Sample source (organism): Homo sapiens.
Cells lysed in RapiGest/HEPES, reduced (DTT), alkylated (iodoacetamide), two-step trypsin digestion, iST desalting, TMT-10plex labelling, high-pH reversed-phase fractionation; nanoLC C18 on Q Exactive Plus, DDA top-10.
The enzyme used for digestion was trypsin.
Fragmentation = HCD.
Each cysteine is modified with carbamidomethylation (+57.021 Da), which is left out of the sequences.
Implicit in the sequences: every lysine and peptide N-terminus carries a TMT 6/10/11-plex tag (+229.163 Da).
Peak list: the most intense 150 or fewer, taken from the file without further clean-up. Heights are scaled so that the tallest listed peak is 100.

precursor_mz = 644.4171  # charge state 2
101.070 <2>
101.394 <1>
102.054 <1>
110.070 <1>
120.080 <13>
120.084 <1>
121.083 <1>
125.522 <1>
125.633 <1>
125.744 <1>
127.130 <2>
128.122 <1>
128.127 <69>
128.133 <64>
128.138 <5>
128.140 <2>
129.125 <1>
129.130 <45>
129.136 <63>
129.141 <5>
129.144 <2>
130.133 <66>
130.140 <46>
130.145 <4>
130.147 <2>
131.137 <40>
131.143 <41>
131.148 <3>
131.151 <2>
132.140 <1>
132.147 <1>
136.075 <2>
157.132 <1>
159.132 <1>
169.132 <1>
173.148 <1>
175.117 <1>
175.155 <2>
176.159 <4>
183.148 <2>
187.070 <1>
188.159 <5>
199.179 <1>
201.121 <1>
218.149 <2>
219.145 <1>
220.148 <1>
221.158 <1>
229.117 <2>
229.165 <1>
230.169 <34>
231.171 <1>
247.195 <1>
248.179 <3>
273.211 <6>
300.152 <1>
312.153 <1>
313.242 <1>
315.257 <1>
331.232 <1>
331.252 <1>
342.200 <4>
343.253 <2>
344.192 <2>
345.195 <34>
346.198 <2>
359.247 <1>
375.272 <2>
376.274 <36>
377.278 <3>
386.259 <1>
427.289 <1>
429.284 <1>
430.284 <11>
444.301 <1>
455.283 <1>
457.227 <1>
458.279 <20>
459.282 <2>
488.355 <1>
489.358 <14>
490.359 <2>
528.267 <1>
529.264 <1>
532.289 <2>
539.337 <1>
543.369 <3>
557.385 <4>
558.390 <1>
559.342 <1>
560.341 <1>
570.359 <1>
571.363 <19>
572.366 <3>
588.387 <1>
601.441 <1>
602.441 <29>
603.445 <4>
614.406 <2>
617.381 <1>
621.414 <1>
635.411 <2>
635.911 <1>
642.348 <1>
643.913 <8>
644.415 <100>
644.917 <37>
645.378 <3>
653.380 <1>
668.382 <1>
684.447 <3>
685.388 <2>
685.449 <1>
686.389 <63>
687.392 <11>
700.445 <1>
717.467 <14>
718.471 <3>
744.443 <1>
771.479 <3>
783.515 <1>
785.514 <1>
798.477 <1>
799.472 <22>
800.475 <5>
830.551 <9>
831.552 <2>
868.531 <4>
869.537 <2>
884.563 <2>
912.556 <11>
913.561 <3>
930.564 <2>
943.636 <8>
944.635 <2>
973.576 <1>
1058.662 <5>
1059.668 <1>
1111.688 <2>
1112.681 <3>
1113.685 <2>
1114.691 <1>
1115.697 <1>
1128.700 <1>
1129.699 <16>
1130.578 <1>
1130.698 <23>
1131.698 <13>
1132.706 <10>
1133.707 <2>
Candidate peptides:
1. DLLDLIK (60%)
2. DIIDIIK (40%)
Ion assignments, assuming the first: 376.274 is y1 +K; 489.358 is y2 +I; 602.441 is y3 +L; 717.467 is y4 +D; 830.551 is y5 +L; 943.636 is y6 +L; 345.195 is b1 +D; 458.279 is b2 +L; 571.363 is b3 +L; 686.389 is b4 +D; 799.472 is b5 +L; 912.556 is b6 +I; 359.247 is y1-NH3; 700.445 is y4-NH3; 668.382 is b4-H2O; 430.284 is a2; 543.369 is a3; 771.479 is a5; 884.563 is a6; 635.411 is parent-H2O++; 644.415 is parent++; 201.121 is int(LD-CO); 229.117 is int(LD); 342.200 is int(LLD); 455.283 is int(LLDL); 230.169 is intact tag; 127.130 is reporter ion; 128.122 is reporter ion; 128.127 is reporter ion; 128.133 is reporter ion; 128.138 is reporter ion; 128.140 is reporter ion; 129.125 is reporter ion; 129.130 is reporter ion; 129.136 is reporter ion; 129.141 is reporter ion; 129.144 is reporter ion; 130.133 is reporter ion; 130.140 is reporter ion; 130.145 is reporter ion; 130.147 is reporter ion; 131.137 is reporter ion; 131.143 is reporter ion; 131.148 is reporter ion; 131.151 is reporter ion; 231.171 is intact tag iso1; 346.198 is b1 iso1; 377.278 is y1 iso1; 459.282 is b2 iso1; 490.359 is y2 iso1; 572.366 is b3 iso1; 603.445 is y3 iso1; 635.911 is parent-H2O++ iso1; 644.917 is parent++ iso1; 687.392 is b4 iso1; 718.471 is y4 iso1; 800.475 is b5 iso1; 831.552 is y5 iso1; 913.561 is b6 iso1; 944.635 is y6 iso1